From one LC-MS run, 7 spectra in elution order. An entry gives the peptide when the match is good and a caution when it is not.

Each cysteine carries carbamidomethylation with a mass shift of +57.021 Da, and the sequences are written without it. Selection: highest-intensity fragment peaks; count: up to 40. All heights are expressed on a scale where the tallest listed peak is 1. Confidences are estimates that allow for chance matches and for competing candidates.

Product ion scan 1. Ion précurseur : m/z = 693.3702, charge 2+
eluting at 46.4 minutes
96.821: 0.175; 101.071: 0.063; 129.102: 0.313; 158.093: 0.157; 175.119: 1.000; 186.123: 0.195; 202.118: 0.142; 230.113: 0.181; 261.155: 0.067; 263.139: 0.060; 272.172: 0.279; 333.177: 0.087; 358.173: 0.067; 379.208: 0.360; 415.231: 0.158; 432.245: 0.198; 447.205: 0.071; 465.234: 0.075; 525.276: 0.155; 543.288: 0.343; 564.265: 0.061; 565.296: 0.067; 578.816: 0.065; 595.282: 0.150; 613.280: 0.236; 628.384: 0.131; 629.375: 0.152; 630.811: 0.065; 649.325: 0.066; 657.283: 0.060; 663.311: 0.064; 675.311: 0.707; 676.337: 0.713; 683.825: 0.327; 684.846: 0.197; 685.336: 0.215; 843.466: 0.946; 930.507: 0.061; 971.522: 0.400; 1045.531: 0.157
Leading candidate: no peptide assigned

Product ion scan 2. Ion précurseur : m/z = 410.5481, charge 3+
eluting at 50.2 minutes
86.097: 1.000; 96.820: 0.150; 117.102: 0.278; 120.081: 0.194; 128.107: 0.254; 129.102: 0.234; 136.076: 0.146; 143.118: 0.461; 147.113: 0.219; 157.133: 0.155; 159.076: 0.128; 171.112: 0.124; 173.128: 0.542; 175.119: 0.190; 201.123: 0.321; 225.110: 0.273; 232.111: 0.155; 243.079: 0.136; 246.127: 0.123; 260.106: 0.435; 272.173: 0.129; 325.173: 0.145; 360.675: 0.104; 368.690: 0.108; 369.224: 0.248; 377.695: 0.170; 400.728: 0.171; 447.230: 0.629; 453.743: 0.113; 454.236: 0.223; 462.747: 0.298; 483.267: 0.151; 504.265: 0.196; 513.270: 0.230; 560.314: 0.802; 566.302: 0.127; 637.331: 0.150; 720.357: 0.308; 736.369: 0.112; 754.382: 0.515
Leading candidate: no peptide assigned

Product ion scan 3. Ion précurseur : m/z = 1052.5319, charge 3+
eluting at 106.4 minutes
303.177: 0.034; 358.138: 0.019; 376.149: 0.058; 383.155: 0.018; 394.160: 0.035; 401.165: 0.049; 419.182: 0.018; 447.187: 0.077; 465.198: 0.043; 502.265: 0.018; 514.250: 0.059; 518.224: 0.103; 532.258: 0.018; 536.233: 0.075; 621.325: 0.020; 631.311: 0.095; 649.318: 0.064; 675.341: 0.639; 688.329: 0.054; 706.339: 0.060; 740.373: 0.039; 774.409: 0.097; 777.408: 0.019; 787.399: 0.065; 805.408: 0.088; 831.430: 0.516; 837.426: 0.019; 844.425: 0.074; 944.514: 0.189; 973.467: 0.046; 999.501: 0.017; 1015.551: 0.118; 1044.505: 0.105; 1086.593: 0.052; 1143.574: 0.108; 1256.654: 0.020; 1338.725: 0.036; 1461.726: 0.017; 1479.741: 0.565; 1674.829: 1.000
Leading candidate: unknown

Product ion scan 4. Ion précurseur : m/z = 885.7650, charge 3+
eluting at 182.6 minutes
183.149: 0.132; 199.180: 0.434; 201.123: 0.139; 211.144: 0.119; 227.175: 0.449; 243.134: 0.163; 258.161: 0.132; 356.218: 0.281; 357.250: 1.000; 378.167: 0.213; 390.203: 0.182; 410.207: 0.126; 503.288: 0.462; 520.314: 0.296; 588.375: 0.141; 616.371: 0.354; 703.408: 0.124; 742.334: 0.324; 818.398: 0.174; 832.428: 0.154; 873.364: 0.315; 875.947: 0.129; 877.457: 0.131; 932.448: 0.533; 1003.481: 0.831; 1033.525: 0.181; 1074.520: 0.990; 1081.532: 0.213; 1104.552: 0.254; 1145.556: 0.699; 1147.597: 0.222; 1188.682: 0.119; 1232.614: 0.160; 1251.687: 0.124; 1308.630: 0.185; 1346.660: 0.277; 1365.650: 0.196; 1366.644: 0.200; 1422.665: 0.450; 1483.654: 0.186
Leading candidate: not identified

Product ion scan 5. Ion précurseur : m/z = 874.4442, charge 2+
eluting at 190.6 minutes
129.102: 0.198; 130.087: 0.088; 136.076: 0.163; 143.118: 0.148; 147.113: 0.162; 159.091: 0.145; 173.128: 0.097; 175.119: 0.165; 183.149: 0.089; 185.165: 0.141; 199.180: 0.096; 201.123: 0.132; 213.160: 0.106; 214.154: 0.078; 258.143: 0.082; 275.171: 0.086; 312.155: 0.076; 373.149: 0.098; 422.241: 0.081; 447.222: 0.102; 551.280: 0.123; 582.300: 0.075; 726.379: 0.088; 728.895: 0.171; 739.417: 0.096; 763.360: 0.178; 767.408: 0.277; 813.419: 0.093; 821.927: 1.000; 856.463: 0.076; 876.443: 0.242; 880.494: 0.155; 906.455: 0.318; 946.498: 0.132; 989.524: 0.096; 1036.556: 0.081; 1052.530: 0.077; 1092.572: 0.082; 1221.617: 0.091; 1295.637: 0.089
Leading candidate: unidentified

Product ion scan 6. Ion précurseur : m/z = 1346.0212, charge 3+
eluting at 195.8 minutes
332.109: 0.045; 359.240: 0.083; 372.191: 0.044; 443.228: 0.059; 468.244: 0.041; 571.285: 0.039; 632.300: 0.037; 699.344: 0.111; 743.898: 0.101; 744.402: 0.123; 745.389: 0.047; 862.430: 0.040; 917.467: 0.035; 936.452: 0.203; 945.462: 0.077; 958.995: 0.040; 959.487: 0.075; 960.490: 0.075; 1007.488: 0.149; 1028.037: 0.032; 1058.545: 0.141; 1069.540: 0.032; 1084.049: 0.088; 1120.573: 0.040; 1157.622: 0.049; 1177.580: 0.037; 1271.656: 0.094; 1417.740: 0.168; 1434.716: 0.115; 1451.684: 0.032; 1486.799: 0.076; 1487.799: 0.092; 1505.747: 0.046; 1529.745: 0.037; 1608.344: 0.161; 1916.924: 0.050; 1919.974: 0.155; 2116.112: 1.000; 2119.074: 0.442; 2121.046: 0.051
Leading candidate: no reliable match

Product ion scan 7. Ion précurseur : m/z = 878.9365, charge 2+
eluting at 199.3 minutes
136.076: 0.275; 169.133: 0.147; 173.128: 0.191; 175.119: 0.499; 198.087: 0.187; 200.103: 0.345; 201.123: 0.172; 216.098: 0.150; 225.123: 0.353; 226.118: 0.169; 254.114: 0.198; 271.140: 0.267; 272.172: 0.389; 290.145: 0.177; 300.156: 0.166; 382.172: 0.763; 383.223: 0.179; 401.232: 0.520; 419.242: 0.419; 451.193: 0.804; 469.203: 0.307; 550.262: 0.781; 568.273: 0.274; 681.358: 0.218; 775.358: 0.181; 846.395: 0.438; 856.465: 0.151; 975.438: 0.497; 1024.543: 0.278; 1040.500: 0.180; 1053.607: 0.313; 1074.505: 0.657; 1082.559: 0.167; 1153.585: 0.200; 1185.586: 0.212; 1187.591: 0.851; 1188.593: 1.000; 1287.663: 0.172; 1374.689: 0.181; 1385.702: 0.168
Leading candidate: no confident match

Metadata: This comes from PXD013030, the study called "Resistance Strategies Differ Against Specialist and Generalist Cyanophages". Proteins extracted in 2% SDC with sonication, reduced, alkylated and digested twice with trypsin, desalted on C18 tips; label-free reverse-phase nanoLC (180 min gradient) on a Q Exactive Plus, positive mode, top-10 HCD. Proteins were digested with trypsin. Fragmentation was done with HCD.